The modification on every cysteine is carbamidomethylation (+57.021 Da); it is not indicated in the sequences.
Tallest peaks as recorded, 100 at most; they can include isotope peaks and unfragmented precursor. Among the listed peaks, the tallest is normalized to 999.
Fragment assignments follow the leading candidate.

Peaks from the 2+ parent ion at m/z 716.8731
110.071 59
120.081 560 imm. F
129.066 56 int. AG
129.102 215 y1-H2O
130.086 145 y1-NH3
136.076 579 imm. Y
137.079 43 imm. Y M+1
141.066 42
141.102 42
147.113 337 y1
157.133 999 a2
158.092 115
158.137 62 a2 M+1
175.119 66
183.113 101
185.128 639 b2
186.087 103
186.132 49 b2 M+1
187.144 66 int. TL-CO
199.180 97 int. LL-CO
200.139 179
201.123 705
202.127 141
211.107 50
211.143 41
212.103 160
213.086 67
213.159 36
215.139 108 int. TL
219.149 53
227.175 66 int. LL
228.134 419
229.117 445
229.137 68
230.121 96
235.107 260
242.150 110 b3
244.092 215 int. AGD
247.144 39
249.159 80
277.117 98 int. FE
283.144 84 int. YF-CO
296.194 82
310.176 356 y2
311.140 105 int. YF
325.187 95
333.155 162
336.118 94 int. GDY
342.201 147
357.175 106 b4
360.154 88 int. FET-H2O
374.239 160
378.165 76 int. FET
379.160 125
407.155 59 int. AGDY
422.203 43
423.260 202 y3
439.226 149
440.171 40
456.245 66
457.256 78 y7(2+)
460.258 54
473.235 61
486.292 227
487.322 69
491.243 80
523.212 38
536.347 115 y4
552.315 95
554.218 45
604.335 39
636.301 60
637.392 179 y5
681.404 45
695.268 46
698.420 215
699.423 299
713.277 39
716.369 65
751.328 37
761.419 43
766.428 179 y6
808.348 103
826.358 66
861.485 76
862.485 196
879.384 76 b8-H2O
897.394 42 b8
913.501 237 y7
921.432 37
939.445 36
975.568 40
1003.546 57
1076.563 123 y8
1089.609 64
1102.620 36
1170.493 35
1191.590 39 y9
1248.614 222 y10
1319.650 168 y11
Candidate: IAGDYFETLLYK
P(correct): 99%
PTMs: none | Monoisotopic mass: 1431.7286 Da | Mass error: +2.1 ppm | Share of listed intensity explained: 51% | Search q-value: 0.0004 | Observed mass: 1431.732 Da

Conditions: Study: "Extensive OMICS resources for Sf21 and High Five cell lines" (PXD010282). Organisms in this study: Spodoptera frugiperda and Trichoplusia ni. Conditions of this sample: strain: Sf21; material: cells; extract: tryptic peptides, high pH reversed-phase prefractionated; method: MaxQuant Andromeda peak list, HCD FTMS. The protein sample was treated with trypsin for digestion. Fragments with a clear isotope pattern were recalculated as singly charged ions.